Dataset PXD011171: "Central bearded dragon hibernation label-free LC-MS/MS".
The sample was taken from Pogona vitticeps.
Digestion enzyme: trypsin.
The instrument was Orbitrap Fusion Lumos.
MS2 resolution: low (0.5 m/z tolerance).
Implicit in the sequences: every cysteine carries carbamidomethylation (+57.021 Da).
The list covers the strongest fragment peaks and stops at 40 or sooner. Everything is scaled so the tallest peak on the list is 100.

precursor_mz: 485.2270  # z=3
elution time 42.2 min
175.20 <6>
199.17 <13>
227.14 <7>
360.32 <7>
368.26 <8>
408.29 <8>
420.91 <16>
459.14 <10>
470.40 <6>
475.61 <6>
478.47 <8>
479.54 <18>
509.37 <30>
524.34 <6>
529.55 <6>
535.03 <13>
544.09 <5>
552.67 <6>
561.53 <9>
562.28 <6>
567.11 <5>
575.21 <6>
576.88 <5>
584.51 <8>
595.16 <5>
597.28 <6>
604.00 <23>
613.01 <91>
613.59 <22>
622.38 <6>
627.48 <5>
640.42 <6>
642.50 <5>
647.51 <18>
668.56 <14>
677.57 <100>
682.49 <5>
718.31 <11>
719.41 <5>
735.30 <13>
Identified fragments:
509.37 → y5
622.38 → y6
360.32 → y7^2
604.00 → y11^2
647.51 → y12^2
735.30 → b6
368.26 → b6^2
718.31 → b6-NH3
479.54 → prec-H2O^3
Sequences that fit:
  CSGCRNPITGFGK, probability 99%
Mods: only the fixed ones | Formula: C59H96N20O19S2 | Monoisotopic mass: 1452.6602 Da | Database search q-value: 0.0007 | Species: Pogona vitticeps | Order not fixed by the main ion series: G3-N6, T9-K13